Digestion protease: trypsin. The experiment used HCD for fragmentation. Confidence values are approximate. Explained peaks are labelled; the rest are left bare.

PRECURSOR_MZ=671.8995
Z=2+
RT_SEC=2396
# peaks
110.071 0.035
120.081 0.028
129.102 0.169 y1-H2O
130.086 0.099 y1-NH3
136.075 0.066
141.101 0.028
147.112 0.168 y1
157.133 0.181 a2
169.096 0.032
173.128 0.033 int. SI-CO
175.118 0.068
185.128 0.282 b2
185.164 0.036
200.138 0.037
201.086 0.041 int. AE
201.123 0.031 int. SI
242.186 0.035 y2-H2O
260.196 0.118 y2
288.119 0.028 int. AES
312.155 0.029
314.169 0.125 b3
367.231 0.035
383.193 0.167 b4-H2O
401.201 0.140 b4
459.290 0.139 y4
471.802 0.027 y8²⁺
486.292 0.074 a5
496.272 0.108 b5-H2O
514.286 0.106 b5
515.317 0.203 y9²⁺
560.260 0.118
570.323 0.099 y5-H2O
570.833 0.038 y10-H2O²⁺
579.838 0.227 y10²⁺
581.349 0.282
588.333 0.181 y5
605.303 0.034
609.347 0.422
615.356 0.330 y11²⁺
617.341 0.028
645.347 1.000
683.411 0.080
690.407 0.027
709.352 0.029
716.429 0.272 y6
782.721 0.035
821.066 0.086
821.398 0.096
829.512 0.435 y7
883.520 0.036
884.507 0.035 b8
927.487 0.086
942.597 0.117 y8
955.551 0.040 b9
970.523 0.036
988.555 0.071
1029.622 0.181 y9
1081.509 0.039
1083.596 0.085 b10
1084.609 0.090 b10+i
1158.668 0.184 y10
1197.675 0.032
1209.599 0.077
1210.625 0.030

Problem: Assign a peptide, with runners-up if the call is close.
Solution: IAESILKEAQIK 99%

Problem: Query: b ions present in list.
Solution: b2, b3, b4, b5, b8, b9 and b10.